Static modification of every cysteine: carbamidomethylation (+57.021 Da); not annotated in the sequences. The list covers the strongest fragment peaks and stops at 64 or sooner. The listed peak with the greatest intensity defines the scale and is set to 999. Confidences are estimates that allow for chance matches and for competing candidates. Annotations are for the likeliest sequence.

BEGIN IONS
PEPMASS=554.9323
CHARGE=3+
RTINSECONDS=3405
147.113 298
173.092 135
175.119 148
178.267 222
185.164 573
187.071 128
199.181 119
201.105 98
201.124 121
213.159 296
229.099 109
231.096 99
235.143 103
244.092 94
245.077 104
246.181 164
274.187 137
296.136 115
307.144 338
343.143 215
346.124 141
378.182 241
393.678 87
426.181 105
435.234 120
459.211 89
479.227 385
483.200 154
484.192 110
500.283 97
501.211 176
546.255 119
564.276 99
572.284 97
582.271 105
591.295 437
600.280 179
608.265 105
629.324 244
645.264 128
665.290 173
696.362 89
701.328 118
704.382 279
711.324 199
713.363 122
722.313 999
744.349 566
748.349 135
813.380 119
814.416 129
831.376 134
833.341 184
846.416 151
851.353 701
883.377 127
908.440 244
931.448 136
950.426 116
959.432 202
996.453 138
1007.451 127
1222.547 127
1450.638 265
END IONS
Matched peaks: y1 = 147.113, y2 = 307.144, y3 = 378.182, y4 = 479.227, y5 = 608.265, y6 = 665.290, y7 = 722.313, y8 = 851.353, y8++ = 426.181, y9 = 950.426, y10 = 1007.451, y12 = 1222.547, y14 = 1450.638, b2 = 213.159, b7 = 713.363, y8-H2O = 833.341, a2 = 185.164, int. TA = 173.092, int. EG = 187.071, int. PM-CO = 201.105, int. PM = 229.099, int. ET = 231.096, int. EGG = 244.092, int. PMN = 343.143, int. PMNTG = 501.211, int. PMNTGV = 600.280
Sequences that fit: {"VLPMNTGVEGGETACK": "confident"}
Calculated monoisotopic mass: 1661.7753 Da | Mass error: -0.1 ppm | Intensity explained: 51% | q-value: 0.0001 | Measured neutral mass: 1661.775 Da | Residues the ladder does not order: V1-L2, P3-M4, N5-T6

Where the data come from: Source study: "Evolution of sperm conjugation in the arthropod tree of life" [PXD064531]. Sample conditions: organism: Cuerna striata; material: spermatostyles (pooled from several males); extract: SDS-PAGE gel slice, in-gel tryptic digest; fraction: gel slice 3. The digesting enzyme was trypsin. The experiment used Orbitrap Fusion Lumos as its mass spectrometer.